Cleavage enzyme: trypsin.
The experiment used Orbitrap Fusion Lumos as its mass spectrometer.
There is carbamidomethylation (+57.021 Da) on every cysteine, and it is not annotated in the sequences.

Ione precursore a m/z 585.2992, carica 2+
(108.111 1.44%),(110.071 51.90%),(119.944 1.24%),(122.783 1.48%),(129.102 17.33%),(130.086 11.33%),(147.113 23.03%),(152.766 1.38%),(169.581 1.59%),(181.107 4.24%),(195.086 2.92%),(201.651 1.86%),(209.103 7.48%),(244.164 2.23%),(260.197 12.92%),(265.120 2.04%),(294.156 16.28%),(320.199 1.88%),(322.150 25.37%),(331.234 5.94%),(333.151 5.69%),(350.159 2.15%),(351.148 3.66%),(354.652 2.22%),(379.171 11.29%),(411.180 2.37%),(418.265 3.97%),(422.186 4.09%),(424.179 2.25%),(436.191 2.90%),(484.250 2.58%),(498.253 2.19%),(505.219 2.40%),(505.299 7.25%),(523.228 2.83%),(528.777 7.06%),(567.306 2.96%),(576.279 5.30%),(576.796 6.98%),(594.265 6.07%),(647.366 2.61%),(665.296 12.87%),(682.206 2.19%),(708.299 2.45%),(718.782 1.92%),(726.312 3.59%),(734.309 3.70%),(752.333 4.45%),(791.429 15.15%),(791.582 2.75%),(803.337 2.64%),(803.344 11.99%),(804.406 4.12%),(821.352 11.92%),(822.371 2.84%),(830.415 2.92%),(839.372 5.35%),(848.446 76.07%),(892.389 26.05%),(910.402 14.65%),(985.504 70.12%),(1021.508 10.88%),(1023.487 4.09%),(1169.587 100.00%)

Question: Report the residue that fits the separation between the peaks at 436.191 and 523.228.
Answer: That is a gap of 87.037, so it matches serine (S) (residue mass 87.032).

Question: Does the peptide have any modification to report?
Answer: Yes. To be listed: acetylation on the N-terminus.

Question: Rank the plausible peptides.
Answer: [Acetyl]-AAHGGSAASSALK (99%)

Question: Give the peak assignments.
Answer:
H immonium 110.071
y1-H2O 129.102
y1-NH3 130.086
y1 147.113
internal AH-CO 181.107
internal HG 195.086
internal AH 209.103
y2 260.197
a3 294.156
b3 322.150
y3 331.234
b8 2+ 333.151
b4 379.171
b10-H2O 2+ 411.180
y4 418.265
b5 436.191
y11-H2O 2+ 484.250
b6-H2O 505.219
y5 505.299
b6 523.228
y12 2+ 528.777
parent-NH3 2+ 576.796
b7 594.265
y7 647.366
b8 665.296
b9 752.333
y9 791.429
b10-H2O 821.352
b10 839.372
y10 848.446
b11-H2O 892.389
b11 910.402
y11 985.504
b12 1023.487
parent 1169.587

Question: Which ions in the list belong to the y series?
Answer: y1, y2, y3, y4, y5, y7, y9, y10, y11 and y12.